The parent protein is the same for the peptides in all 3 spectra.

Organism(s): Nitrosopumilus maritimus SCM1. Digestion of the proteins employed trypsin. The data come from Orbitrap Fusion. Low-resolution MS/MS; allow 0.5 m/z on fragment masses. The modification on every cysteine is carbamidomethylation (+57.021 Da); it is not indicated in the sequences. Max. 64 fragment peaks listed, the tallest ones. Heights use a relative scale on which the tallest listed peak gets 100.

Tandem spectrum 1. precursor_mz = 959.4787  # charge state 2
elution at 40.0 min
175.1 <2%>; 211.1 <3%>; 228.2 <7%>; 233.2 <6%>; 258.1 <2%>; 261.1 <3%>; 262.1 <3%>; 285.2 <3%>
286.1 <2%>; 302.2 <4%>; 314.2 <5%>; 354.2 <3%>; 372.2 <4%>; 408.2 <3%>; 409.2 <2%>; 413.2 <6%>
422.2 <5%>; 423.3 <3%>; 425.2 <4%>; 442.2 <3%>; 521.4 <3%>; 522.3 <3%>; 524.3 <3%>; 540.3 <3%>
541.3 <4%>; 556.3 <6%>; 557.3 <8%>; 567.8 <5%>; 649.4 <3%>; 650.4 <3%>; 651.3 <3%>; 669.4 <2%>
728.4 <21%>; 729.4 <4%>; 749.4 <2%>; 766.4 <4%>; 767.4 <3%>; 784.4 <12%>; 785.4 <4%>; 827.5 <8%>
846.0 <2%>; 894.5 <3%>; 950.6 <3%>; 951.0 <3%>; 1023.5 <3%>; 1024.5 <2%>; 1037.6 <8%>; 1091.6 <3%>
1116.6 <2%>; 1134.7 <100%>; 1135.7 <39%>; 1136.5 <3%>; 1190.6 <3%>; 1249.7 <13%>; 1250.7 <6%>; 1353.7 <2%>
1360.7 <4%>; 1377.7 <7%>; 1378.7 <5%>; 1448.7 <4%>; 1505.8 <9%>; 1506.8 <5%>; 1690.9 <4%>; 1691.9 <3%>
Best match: VQGQGAQDPPLVGDFFSR, confident, 99%
Peaks accounted for:
- 175.1: y1
- 211.1: b2-NH3
- 228.2: b2
- 262.1: y2
- 285.2: b3
- 409.2: y3
- 413.2: b4
- 442.2: a5
- 524.3: b6-NH3
- 541.3: b6
- 556.3: y4
- 567.8: y10 2+
- 669.4: b7
- 728.4: y6
- 729.4: y6 isotope
- 766.4: b8-H2O
- 784.4: b8
- 785.4: b8 isotope
- 827.5: y7
- 846.0: y16 2+
- 1037.6: y9
- 1091.6: b11
- 1116.6: y10-H2O
- 1134.7: y10
- 1135.7: y10 isotope
- 1190.6: b12
- 1249.7: y11
- 1250.7: y11 isotope
- 1360.7: y12-NH3
- 1377.7: y12
- 1378.7: y12 isotope
- 1448.7: y13
- 1505.8: y14
- 1506.8: y14 isotope
- 1690.9: y16
- 1691.9: y16 isotope

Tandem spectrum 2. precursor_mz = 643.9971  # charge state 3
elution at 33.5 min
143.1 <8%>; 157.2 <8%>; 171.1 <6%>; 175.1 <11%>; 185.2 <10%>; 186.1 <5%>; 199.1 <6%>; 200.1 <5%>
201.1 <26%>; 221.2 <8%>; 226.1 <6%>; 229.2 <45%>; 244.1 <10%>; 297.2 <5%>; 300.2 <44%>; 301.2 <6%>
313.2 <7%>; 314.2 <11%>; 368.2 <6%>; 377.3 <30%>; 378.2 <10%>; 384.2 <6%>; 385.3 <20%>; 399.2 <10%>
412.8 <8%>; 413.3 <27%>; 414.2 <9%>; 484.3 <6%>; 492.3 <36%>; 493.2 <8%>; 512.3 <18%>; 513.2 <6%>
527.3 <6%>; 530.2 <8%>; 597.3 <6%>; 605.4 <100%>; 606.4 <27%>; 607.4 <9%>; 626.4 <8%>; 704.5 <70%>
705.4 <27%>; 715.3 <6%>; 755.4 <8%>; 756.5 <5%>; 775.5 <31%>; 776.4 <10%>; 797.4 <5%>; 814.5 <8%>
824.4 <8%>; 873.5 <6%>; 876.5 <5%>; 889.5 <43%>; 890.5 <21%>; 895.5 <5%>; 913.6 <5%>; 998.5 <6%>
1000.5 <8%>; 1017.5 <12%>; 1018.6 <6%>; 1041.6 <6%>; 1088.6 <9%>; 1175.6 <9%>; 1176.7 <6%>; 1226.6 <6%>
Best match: VEAIVNESAQNAVIDAMR, confident, 99%
Peaks accounted for:
- 157.2: y1-H2O
- 175.1: y1
- 201.1: a2
- 229.2: b2
- 300.2: b3
- 377.3: y3
- 378.2: y3 isotope
- 385.3: a4
- 413.3: b4
- 414.2: b4 isotope
- 484.3: a5
- 492.3: y4
- 493.2: y4 isotope
- 512.3: b5
- 513.2: b5 isotope
- 605.4: y5
- 606.4: y5 isotope
- 626.4: b6
- 704.5: y6
- 705.4: y6 isotope
- 755.4: b7
- 775.5: y7
- 776.4: y7 isotope
- 814.5: a8
- 824.4: b8-H2O
- 889.5: y8
- 890.5: y8 isotope
- 895.5: b9-H2O
- 913.6: b9
- 1000.5: y9-NH3
- 1017.5: y9
- 1018.6: y9 isotope
- 1041.6: b10
- 1088.6: y10
- 1175.6: y11
- 1176.7: y11 isotope
- 1226.6: b12

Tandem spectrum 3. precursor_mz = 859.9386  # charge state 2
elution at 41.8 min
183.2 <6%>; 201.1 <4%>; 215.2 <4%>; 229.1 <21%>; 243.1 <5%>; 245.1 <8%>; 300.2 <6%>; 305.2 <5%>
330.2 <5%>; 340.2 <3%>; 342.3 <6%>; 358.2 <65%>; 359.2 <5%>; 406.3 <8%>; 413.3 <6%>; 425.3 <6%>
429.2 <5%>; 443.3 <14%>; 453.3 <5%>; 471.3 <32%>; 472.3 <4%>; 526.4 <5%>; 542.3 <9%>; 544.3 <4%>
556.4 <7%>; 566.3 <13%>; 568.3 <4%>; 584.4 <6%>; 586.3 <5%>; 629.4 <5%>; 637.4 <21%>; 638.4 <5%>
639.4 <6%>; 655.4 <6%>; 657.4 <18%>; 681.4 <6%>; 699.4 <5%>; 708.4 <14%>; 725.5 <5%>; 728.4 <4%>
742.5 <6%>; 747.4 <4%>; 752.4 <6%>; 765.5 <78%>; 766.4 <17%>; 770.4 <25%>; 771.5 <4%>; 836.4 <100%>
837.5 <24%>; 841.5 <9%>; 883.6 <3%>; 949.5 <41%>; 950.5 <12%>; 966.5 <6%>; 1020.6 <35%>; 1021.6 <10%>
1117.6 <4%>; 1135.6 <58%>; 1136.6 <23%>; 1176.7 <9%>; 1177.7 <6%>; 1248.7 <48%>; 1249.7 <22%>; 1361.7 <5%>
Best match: LDEILDAIAGAACTGTK, confident, 99%
Peaks accounted for:
- 201.1: a2
- 229.1: b2
- 305.2: y3
- 330.2: a3
- 340.2: b3-H2O
- 358.2: b3
- 359.2: b3 isotope
- 406.3: y4
- 443.3: a4
- 453.3: b4-H2O
- 471.3: b4
- 472.3: b4 isotope
- 556.4: a5
- 566.3: y5
- 568.3: y12 2+
- 584.4: b5
- 637.4: y6
- 638.4: y6 isotope
- 699.4: b6
- 708.4: y7
- 742.5: a7
- 747.4: y8-H2O
- 752.4: b7-H2O
- 765.5: y8
- 766.4: y8 isotope
- 770.4: b7
- 771.5: b7 isotope
- 836.4: y9
- 837.5: y9 isotope
- 883.6: b8
- 949.5: y10
- 950.5: y10 isotope
- 1020.6: y11
- 1021.6: y11 isotope
- 1117.6: y12-H2O
- 1135.6: y12
- 1136.6: y12 isotope
- 1248.7: y13
- 1249.7: y13 isotope
- 1361.7: y14

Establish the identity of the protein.
Nitrogen regulatory protein P-II (Nmar_1317, A9A2H4).

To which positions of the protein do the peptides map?
VEAIVNESAQNAVIDAMR (4-21), VQGQGAQDPPLVGDFFSR (33-50), LDEILDAIAGAACTGTK (62-78).

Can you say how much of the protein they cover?
The sequence coverage is 53 of 104 residues, equal to 51%.